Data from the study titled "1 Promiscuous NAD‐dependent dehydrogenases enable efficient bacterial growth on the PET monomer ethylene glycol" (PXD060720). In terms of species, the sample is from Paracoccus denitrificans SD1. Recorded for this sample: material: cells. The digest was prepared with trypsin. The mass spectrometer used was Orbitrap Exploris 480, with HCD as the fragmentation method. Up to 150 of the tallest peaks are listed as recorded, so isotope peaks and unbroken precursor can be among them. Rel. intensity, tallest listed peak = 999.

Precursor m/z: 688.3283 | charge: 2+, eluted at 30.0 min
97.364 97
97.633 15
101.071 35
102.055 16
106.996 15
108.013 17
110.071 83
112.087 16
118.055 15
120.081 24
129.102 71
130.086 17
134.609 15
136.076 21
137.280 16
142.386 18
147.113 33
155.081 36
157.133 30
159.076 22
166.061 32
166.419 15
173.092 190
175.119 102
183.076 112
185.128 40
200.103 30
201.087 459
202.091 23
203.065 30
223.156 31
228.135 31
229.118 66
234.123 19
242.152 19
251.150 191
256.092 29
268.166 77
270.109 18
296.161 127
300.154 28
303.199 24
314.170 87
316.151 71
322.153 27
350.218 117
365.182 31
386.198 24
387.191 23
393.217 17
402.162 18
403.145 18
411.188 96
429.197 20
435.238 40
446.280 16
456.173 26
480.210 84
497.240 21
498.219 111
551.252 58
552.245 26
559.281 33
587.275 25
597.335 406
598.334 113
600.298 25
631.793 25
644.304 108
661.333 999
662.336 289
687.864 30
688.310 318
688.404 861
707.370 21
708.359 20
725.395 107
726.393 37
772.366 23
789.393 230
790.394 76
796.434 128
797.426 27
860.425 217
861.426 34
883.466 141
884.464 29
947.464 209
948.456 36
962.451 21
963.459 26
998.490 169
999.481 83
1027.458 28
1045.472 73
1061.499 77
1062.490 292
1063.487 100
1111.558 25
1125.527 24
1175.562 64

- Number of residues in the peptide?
  The peptide is 12 residues long.

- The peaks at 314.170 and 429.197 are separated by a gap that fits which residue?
  That is a gap of 115.027, so it matches asparagine (N) with deamidation (residue mass 115.027).

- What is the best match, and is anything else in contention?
    EALN[Deamidated]SAQPELM[Oxidation]R: high, 99%

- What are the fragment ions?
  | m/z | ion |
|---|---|
| 661.33 | y5+ |
| 201.09 | b2+ |
| 597.34 | y5-CH4SO+ |
| 1062.49 | y9+ |
| 662.34 | y5+ 13C |
| 789.39 | y6+ |
| 860.43 | y7+ |
| 947.46 | y8+ |
| 173.09 | a2+ |
| 998.49 | y9-CH4SO+ |
| 883.47 | y8-CH4SO+ |
| 796.43 | y7-CH4SO+ |
| 296.16 | b3-H2O+ |
| 598.33 | y5-CH4SO+ 13C |
| 183.08 | b2-H2O+ |
| 498.22 | b5-H2O+ |
| 644.30 | y5-NH3+ |
| 725.40 | y6-CH4SO+ |
| 175.12 | y1+ |
| 1063.49 | y9+ 13C |
| 411.19 | b4-H2O+ |
| 314.17 | b3+ |
| 790.39 | y6+ 13C |
| 1045.47 | y9-NH3+ |
| 316.15 | int(LN[Deamidated]S) |
| 229.12 | int(LN[Deamidated]) |
| 1175.56 | y10+ |
| 435.24 | y3+ |
| 185.13 | int(AL) |
| 726.39 | y6-CH4SO+ 13C |
| 101.07 | imm Q |
| 861.43 | y7+ 13C |
| 203.07 | int(N[Deamidated]S) |
| 157.13 | int(AL-CO) |
| 200.10 | int(AQ) |
| 884.46 | y8-CH4SO+ 13C |
| 300.15 | int(ALN[Deamidated]) |
| 322.15 | y2+ |
| 587.28 | b6+ |
| 386.20 | y6-H2O++ |
| 772.37 | y6-NH3+ |
| 202.09 | b2+ 13C |
| 159.08 | int(SA) |
| 429.20 | b4+ |
| 402.16 | int(N[Deamidated]SAQ) |
| 102.06 | a1+ |
| 112.09 | imm R-NH3 |

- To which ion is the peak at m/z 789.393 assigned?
  For m/z 789.393, the assignment is y6+: the last 6 residues (QPELMR), charge 1+.